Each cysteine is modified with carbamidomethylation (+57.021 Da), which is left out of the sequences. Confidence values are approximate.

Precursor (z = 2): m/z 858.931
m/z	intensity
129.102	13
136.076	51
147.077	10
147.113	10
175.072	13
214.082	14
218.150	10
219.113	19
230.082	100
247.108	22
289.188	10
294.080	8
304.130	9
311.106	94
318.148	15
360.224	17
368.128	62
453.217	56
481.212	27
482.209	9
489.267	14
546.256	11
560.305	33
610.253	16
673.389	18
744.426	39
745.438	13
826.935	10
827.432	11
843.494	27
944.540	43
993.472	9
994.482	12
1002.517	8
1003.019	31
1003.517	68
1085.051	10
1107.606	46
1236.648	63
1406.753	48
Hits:
- YM[+15.9949]GIEYTVAIAEAAAK: high, 99%
PTMs: oxidation on M2
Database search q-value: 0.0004
Order taken from the database: Y1-M2
Assignments:
311.106: b2
1236.648: y12
368.128: b3
453.217: a4
136.076: imm. Y
1406.753: y14
1107.606: y11
944.540: y10
744.426: y8
560.305: y6
481.212: b4
843.494: y9
247.108: b2-CH4SO
673.389: y7
360.224: y4
610.253: b5
318.148: int M[+15.9949]GI
489.267: y5
129.102: y1-H2O
827.432: prec-CH4SO²⁺+i
546.256: b5-CH4SO
218.150: y2
147.113: y1
289.188: y3
826.935: prec-CH4SO²⁺
304.130: b3-CH4SO

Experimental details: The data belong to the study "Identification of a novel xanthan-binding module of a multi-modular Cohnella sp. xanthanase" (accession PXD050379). The sample comes from Cohnella sp. Experimental condition: strain: 56 VKM B-36720; genome: JAZDQE000000000; material: culture supernatant (secretome); extract: in-gel tryptic digest. The protease here was trypsin. For these measurements the instrument was Q Exactive HF and fragmentation was done by HCD.